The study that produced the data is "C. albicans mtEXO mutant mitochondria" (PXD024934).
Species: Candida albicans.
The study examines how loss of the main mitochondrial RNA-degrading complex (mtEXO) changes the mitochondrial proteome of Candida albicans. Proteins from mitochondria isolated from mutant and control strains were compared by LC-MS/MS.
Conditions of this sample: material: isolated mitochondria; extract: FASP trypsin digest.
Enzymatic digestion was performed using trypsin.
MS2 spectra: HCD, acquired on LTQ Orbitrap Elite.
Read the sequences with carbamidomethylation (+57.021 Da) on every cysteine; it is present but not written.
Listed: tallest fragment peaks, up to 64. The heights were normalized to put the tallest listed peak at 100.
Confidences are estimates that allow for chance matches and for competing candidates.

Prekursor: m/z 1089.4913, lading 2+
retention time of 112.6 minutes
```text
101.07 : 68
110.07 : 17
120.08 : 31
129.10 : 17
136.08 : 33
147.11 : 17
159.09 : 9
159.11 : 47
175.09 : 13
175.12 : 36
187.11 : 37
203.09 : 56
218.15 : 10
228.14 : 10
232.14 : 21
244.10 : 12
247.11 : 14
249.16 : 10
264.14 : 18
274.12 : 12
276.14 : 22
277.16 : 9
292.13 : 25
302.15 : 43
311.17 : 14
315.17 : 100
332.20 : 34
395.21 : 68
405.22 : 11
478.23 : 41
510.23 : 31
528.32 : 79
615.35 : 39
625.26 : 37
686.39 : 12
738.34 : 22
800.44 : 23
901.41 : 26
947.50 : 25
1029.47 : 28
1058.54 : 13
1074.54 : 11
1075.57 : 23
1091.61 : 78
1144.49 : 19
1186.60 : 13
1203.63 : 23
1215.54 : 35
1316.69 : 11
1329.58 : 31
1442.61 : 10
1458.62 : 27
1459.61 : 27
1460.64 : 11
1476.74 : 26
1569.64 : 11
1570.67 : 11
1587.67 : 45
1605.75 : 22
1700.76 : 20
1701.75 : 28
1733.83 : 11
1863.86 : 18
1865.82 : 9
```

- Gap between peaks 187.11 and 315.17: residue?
  Peak-to-peak difference 128.06; matches glutamine (Q), residue mass 128.06.

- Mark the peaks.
  b3+	315.17
y3+	395.21
immonium Q	101.07
a2+	159.11
y13+	1587.67
b4+	478.23
y5+	625.26
b2+	187.11
y1+	175.12
y10+	1215.54
immonium Y	136.08
y11+	1329.58
y4+	510.23
y8+	1029.47
y12+ iso1	1459.61
y12+	1458.62
y7+	901.41
internal QY	292.13
y6+	738.34
y2+	232.14
y14+	1700.76
internal QY-CO	264.14
internal EN	244.10
y13-H2O+	1569.64
internal VQ	228.14
internal YL-CO	249.16
internal YL	277.16

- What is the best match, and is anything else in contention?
  SVQYLEENADQYIDDYGR (prob. 0.99)

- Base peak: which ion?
  What appears at m/z 315.17 is b3+, namely the first 3 residues (SVQ), charge 1+.

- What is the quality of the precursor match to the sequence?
  The calculated m/z comes out at 1089.4847, for an error of +6.0 ppm.

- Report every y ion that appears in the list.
  y1, y2, y3, y4, y5, y6, y7, y8, y10, y11, y12, y13 and y14.

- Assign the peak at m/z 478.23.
  The signal at m/z 478.23 is annotated b4+: the first 4 residues (SVQY), charge 1+.